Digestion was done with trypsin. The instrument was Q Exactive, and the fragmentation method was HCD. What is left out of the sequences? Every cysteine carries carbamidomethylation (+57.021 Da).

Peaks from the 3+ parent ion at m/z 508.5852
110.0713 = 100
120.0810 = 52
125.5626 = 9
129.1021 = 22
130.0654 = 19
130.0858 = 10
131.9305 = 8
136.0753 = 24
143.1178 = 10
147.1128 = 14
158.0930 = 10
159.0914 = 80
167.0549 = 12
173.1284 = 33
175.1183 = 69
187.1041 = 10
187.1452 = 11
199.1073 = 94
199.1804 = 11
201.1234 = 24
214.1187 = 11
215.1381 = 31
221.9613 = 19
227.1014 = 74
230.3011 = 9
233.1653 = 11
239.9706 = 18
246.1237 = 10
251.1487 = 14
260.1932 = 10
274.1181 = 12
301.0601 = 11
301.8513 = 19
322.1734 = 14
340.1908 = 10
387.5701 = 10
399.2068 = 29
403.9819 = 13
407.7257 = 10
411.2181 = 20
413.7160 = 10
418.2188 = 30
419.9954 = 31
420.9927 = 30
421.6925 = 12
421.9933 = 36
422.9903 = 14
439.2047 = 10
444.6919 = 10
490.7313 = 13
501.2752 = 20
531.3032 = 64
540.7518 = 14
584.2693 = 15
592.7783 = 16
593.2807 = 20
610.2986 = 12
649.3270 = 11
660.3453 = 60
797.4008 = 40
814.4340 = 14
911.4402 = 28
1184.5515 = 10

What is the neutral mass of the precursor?
In daltons, 1522.734, from (m/z − 1.00728) × 3.

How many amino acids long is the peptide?
It has 12 residues.

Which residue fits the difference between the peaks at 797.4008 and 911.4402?
Difference 114.0394, in line with asparagine (N) (residue mass 114.0429).

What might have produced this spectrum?
PELSWNHELGWR - near certain

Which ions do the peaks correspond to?
175.12: y1, 418.22: y3, 531.30: y4, 660.35: y5, 797.40: y6, 399.21: y6(2+), 911.44: y7, 1184.55: y9, 592.78: y9(2+), 649.33: y10(2+), 227.10: b2, 340.19: b3, 158.09: y1-NH3, 540.75: y8-NH3(2+), 584.27: y9-NH3(2+), 322.17: b3-H2O, 199.11: a2, 173.13: internal LS-CO, 201.12: internal LS, 246.12: internal SW-CO, 274.12: internal SW, 110.07: imm. H, 159.09: imm. W, 593.28: y9(2+) 13C

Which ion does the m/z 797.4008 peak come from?
mz=797.4008; ion=y6; description=the last 6 residues (HELGWR), charge 1+